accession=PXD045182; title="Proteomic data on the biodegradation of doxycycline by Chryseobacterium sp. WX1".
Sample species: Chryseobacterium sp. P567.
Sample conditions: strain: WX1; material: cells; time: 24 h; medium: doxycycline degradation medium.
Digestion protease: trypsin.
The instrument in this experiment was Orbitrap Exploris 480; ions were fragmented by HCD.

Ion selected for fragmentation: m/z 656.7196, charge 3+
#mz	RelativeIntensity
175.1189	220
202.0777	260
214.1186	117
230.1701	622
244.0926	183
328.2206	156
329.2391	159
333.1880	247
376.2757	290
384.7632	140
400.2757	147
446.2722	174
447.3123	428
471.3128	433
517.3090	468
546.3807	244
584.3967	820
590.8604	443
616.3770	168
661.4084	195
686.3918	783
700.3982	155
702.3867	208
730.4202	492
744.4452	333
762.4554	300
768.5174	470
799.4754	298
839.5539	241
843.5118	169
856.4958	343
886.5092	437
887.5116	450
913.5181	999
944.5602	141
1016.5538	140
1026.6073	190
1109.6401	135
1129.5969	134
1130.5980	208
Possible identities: {"[TMT6plex]-AVALALANEGVNVAITGR": "good"}
Mods: a TMT 6/10/11-plex tag on the N-terminus | Formula: C83[13C]4H151N24[15N]O26 | Monoisotopic mass: 1967.1367 Da | Bonds covered: 12 of 17 | Residues whose order the peaks leave open: A1-V2, A5-L6, N8-E9, G10-V11, T16-G17
What each peak is: 175.1189: y1 | 333.1880: y3 | 446.2722: y4 | 517.3090: y5 | 616.3770: y6 | 730.4202: y7 | 886.5092: y9 | 1129.5969: y11 | 400.2757: b2 | 471.3128: b3 | 584.3967: b4 | 768.5174: b6 | 839.5539: b7 | 230.1701: tag ion | 887.5116: y9 isotope